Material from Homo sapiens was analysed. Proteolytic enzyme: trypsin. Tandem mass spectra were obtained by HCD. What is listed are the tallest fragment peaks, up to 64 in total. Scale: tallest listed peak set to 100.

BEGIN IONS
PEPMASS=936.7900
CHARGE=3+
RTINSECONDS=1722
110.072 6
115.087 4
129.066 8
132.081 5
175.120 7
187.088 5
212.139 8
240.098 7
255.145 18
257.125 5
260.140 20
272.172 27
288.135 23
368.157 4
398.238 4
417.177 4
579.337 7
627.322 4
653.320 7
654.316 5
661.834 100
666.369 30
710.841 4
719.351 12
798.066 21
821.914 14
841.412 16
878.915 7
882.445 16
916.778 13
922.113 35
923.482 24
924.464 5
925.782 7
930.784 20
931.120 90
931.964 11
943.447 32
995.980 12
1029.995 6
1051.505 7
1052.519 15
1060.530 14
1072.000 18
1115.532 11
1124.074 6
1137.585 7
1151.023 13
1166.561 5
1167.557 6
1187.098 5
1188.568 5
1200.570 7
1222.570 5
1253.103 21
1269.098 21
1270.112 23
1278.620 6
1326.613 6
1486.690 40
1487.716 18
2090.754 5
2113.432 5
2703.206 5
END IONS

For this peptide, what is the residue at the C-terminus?
Arginine [R].

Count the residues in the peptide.
Peptide length = 23 residues.

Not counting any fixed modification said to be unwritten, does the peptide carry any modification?
Yes. Modification entry: deamidation on N12.

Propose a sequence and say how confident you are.
TWEQQQEVVSRN(deam)RNEQESAVHPR
Estimated probability: 0.90

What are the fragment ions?
110.072	imm(H)
175.120	y1+
255.145	y2-NH3+
257.125	int QQ
260.140	a2+
272.172	y2+
288.135	b2+
417.177	b3+
579.337	y5+
653.320	y11-NH3++
661.834	y11++
666.369	y6+
710.841	y12-NH3++
719.351	y12++
798.066	y20+++
821.914	b13++
878.915	b14++
923.482	y8+
930.784	parent-H2O+++
931.120	parent-NH3+++
943.447	b15++
995.980	y17-NH3++
1052.519	y9+
1072.000	b17++
1151.023	b19++
1166.561	y10+
1167.557	y10+ M+1
1200.570	b20++
1269.098	b21++
1486.690	b12+